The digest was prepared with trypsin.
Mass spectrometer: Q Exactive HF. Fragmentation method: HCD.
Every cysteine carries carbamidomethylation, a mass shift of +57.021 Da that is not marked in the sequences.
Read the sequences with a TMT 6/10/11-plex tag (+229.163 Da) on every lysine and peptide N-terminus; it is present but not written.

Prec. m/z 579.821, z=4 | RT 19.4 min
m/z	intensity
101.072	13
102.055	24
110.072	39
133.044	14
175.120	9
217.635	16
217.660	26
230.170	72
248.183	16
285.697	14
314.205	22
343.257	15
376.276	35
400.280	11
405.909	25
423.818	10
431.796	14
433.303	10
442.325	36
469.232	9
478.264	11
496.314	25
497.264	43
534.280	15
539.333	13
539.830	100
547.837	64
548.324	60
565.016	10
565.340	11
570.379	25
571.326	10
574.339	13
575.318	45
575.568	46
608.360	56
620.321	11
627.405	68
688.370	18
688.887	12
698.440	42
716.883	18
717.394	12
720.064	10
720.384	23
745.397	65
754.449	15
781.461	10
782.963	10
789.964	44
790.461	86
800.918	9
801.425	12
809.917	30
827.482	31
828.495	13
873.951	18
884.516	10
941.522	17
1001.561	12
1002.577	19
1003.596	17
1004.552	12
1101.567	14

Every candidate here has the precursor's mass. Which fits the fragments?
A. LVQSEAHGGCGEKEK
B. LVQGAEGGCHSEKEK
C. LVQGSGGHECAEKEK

Result: B, LVQGAEGGCHSEKEK. b and y ion matches: 7 for A, 22 for B and 8 for C.

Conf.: 0.99
Assigned peaks: {"y5++": 539.830, "intact tag": 230.170, "b4": 627.405, "y9++": 745.397, "y6++": 608.360, "precursor-NH3++++": 575.568, "precursor-H2O++++": 575.318, "y9+++": 497.264, "b5": 698.440, "immonium H": 110.072, "b2": 442.325, "y1": 376.276, "b6": 827.482, "y10++": 809.917, "y6+++": 405.909, "y4++": 496.314, "b3": 570.379, "immonium E": 102.055, "y8++": 716.883, "y7++": 688.370, "y12++": 873.951, "b8": 941.522, "b1": 343.257, "b9": 1101.567, "immonium C(cam)": 133.044, "y3++": 431.796, "immonium Q": 101.072, "int SEK": 574.339, "y10-H2O++ 13C": 801.425, "y8+++": 478.264, "b7": 884.516, "y10-H2O++": 800.918}